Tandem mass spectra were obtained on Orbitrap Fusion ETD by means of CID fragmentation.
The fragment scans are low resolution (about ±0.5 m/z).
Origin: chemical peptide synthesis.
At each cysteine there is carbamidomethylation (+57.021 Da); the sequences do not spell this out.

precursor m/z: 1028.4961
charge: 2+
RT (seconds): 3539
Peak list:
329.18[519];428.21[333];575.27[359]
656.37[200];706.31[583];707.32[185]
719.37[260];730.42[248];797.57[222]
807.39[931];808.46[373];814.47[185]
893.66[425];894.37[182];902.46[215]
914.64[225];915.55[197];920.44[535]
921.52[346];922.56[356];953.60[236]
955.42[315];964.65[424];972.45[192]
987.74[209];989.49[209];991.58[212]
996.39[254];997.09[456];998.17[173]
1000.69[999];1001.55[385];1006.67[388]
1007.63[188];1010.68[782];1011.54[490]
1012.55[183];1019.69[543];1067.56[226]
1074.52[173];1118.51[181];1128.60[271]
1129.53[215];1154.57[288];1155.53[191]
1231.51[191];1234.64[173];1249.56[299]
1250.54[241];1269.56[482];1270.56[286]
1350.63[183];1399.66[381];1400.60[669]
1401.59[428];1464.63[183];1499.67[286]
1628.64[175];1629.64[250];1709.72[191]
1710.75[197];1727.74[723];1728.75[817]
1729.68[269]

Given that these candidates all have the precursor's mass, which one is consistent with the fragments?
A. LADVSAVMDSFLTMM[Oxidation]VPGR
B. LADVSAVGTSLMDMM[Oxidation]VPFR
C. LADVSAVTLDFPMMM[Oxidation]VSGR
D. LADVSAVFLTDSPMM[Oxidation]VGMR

A, which is LADVSAVMDSFLTMM[Oxidation]VPGR. Ion matches (b and y): 19 for A, 6 for B, 4 for C and 4 for D.

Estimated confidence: 90%
Alternatives: LADVSAVMDSFLTM[Oxidation]MVPGR, 5%
Marked peaks under the best match: 329.18 [y3], 428.21 [y4], 575.27 [y5], 656.37 [b7], 706.31 [y6], 707.32 [y6 isotope], 807.39 [y7], 808.46 [y7 isotope], 902.46 [b9 or y8-18], 920.44 [y8], 921.52 [y8 isotope], 972.45 [y18(2+) or b10-17], 989.49 [b10], 1019.69 [precursor-18(2+)], 1067.56 [y9], 1118.51 [b11-18], 1154.57 [y10], 1155.53 [y10 isotope], 1231.51 [b12-18], 1249.56 [b12], 1250.54 [b12 isotope], 1269.56 [y11], 1270.56 [y11 isotope], 1350.63 [b13], 1400.60 [y12], 1401.59 [y12 isotope], 1499.67 [y13], 1628.64 [b15], 1709.72 [b16-18], 1710.75 [b16-18 isotope], 1727.74 [b16], 1728.75 [b16 isotope]